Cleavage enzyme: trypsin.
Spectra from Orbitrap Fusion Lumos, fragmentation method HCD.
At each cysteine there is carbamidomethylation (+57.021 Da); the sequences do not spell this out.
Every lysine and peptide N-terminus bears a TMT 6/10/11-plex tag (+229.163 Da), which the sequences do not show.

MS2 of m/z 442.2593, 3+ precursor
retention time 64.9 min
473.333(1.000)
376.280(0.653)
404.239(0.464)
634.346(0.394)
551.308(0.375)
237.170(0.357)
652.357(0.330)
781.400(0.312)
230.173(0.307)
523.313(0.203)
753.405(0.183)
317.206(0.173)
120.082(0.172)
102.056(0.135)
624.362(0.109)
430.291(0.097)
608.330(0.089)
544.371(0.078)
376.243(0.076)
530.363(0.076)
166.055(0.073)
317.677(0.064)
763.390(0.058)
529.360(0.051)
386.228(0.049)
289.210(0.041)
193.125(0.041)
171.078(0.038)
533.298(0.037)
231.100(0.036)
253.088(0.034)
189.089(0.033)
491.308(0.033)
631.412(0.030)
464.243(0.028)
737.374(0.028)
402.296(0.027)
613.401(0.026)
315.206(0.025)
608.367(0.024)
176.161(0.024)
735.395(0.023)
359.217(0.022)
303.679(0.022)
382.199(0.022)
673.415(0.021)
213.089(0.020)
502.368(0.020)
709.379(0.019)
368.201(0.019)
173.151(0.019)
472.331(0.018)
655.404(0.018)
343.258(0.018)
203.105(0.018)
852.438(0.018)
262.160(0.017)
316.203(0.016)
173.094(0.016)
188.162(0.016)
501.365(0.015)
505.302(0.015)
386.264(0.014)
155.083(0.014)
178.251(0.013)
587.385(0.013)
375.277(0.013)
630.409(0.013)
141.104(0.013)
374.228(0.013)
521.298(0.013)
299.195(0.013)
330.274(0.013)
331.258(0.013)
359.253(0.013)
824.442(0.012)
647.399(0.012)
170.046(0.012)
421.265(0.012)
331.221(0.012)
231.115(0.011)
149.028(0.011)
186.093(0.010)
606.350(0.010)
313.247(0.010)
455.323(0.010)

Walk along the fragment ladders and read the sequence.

With m/z 442.2593 and charge 3+, the precursor has a neutral mass of 1323.756 Da.

y series, reading in from the C-terminus, initial value water plus a proton (19.018):
y1 376.280: +357.262 = K(+229.16)
y2 473.333: +97.053 = P
y3 544.371: +71.038 = A
y4 673.415: +129.044 = E
Between the last y ion and the whole peptide (MH+): 651.35 = an unassigned stretch

b ions, from the N-terminus, starting at a proton (1.007):
b1 317.206: +316.199 = S with the terminal +229.16
b2 404.239: +87.033 = S
b3 551.308: +147.069 = F
b4 652.357: +101.049 = T
b5 781.400: +129.043 = E
b6 852.438: +71.038 = A
Final b -> MH+ less water: 454.31 = possibly K(+229.16) + P

Peptide match SSFTEAPK; calc. mass 1323.744 Da.

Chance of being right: 0.99
Assignments:
* 102.056 = immonium E
* 120.082 = immonium F
* 203.105 = internal TE-CO
* 213.089 = internal TE-H2O
* 230.173 = whole tag
* 231.100 = internal TE
* 237.170 = y2^2
* 289.210 = a1
* 317.206 = b1
* 359.253 = y1-NH3
* 376.243 = a2
* 376.280 = y1
* 386.228 = b2-H2O
* 404.239 = b2
* 455.323 = y2-H2O
* 473.333 = y2
* 523.313 = a3
* 533.298 = b3-H2O
* 544.371 = y3
* 551.308 = b3
* 624.362 = a4
* 634.346 = b4-H2O
* 652.357 = b4
* 655.404 = y4-H2O
* 673.415 = y4
* 753.405 = a5
* 763.390 = b5-H2O
* 781.400 = b5
* 824.442 = a6
* 852.438 = b6